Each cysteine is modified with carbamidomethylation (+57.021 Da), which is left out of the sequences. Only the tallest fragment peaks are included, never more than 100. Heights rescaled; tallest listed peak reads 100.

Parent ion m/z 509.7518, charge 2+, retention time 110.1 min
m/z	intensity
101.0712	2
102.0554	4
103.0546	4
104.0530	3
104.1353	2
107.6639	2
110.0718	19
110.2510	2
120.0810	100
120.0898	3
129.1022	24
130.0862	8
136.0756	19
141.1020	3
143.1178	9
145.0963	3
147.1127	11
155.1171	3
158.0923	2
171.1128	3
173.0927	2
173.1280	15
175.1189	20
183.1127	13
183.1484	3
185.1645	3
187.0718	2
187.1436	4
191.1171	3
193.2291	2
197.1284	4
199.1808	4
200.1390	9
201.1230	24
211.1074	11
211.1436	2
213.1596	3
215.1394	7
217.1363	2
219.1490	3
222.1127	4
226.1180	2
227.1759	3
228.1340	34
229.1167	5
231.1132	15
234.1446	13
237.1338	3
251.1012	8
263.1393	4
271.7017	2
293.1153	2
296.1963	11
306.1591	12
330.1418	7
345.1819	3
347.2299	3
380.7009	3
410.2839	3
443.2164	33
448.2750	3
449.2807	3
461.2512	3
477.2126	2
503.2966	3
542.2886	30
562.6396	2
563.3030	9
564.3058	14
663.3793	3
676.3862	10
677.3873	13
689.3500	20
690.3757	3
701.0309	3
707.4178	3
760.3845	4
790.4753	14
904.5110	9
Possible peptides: {"(pyro)-QFAFVHMR": "99%"}
Modified residues: cyclisation to pyroglutamate on the N-terminus
Formula: C48H67N13O10S
Calculated monoisotopic mass: 1017.4855 Da
Precursor error: +3.5 ppm
Share of listed intensity explained: 41%
Backbone bonds with an ion: 6 of 7
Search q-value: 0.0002
Protein match: RNA-binding protein 14 (RBM14, Q96PK6)
Location: 36-43
Organism: Homo sapiens
Neutral mass: 1017.489 Da
Order taken from the database: Q1-F2
Fragment assignments: 120.0810 [imm. F], 443.2164 [y3], 542.2886 [y4], 175.1189 [y1], 689.3500 [y5], 110.0718 [imm. H], 231.1132 [a2], 306.1591 [y2], 330.1418 [b3], 760.3845 [y6], 104.0530 [imm. M], 345.1819 [y5^2], 380.7009 [y6^2], 237.1338 [internal VH], 477.2126 [b4], 158.0923 [y1-17], 101.0712 [imm. Q]
Further peaks fit a co-eluting peptide: LNILDTLSK (2+, m/z 508.80): 147.1127 [y1], 228.1340 [b2], 234.1446 [y2], 347.2299 [y3], 448.2750 [y4], 563.3030 [y5], 676.3862 [y6]

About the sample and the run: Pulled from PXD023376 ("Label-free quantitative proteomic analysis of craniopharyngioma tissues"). The sample originates from Homo sapiens. Experimental condition: material: tumor tissue; clinical group: adamantinomatous craniopharyngioma. The proteins were cleaved with trypsin. Which instrument and fragmentation? Q Exactive Plus and HCD.